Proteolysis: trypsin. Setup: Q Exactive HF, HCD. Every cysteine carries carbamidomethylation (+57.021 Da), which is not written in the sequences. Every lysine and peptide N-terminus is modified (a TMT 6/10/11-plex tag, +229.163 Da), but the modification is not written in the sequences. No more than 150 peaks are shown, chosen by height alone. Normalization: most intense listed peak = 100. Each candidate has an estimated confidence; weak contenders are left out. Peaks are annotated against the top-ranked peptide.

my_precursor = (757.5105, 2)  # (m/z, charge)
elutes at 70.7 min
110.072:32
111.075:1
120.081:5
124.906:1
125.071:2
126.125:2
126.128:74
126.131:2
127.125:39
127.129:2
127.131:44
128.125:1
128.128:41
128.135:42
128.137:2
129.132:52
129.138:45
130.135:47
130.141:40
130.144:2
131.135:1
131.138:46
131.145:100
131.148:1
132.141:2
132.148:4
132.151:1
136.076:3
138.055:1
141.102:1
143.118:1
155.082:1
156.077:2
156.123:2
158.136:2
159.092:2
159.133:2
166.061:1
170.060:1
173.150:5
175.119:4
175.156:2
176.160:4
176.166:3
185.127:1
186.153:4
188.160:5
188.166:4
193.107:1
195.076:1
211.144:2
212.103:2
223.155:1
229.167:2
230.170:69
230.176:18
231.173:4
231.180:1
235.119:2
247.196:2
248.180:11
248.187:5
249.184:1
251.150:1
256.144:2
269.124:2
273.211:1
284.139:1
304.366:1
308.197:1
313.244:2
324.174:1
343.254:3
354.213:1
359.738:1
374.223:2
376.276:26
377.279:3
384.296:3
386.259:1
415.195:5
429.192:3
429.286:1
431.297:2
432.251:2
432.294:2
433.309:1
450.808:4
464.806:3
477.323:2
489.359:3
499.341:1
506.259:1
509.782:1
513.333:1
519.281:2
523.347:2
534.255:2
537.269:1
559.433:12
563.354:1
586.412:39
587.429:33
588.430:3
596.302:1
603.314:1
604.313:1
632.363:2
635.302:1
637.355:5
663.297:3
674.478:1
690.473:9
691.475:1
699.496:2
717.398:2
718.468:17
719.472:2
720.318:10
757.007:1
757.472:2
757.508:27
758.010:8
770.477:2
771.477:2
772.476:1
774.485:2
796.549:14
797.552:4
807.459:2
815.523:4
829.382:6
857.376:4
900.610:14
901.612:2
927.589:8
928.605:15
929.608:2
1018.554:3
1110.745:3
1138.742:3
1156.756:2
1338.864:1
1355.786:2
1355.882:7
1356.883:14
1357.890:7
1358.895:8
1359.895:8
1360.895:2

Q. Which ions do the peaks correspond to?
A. 376.276 -> y1+ | 489.359 -> y2+ | 586.412 -> y3+ | 699.496 -> y4+ | 796.549 -> y5+ | 927.589 -> y6+ | 587.429 -> b1+ | 718.468 -> b2+ | 815.523 -> b3+ | 928.605 -> b4+ | 464.806 -> b4++ | 513.333 -> b5++ | 1138.742 -> b6+ | 559.433 -> a1+ | 690.473 -> a2+ | 900.610 -> a4+ | 1110.745 -> a6+ | 757.508 -> parent++ | 308.197 -> internal-PLP | 230.170 -> tag ion | 126.125 -> reporter | 126.128 -> reporter | 126.131 -> reporter | 127.125 -> reporter | 127.129 -> reporter | 127.131 -> reporter | 128.125 -> reporter | 128.128 -> reporter | 128.135 -> reporter | 128.137 -> reporter | 129.132 -> reporter | 129.138 -> reporter | 130.135 -> reporter | 130.141 -> reporter | 130.144 -> reporter | 131.135 -> reporter | 131.138 -> reporter | 131.145 -> reporter | 131.148 -> reporter | 132.141 -> reporter M+1 | 132.148 -> reporter M+1 | 231.173 -> tag ion M+1 | 377.279 -> y1+ M+1 | 588.430 -> b1+ M+1 | 691.475 -> a2+ M+1 | 719.472 -> b2+ M+1 | 758.010 -> parent++ M+1 | 797.552 -> y5+ M+1 | 901.612 -> a4+ M+1 | 929.608 -> b4+ M+1

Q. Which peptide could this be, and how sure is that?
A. {"KMPLPLK": "99%"}

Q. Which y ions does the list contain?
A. y1, y2, y3, y4, y5 and y6.

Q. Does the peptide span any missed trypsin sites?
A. 1, on the C-terminal side of K1.

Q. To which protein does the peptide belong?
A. Phenylalanine--tRNA ligase beta subunit (FARSB, Q9NSD9), residues 467 to 473.

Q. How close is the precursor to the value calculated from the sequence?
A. The calculated m/z comes out at 757.5090, for an error of +2.0 ppm.